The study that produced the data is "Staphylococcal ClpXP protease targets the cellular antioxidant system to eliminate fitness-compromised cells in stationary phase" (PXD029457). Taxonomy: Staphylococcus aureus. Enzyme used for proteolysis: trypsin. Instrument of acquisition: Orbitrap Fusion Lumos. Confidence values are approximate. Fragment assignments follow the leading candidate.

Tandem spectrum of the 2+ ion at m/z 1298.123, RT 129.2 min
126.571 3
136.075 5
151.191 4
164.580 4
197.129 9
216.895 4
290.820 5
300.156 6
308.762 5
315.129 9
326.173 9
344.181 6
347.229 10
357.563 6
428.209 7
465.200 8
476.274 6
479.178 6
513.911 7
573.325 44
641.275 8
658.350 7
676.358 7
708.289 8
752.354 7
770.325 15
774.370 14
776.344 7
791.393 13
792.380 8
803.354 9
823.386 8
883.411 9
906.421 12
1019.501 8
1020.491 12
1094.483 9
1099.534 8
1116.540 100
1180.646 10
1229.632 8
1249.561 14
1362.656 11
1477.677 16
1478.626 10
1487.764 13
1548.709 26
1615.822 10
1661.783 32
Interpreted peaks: imm Y 136.075; b2-H2O 197.129; internal-LAD 300.156; internal-ADQ 315.129; b3-H2O 326.173; b3 344.181; y3 347.229; internal-TEYA 465.200; y4 476.274; internal-EYAD 479.178; y5 573.325; y6-NH3 774.370; y6 791.393; b7-H2O 803.354; y7 906.421; y8 1019.501; y10 1249.561; y11 1362.656; y12 1477.677; y13 1548.709; y14 1661.783
Match: ITEYADQLLADLDDLDW[Dioxidation]PESLK (strong, 90%)
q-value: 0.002 | Neutral mass: 2594.231 Da | Order not shown by the fragments: I1-E3, Y4-L8, S20-K22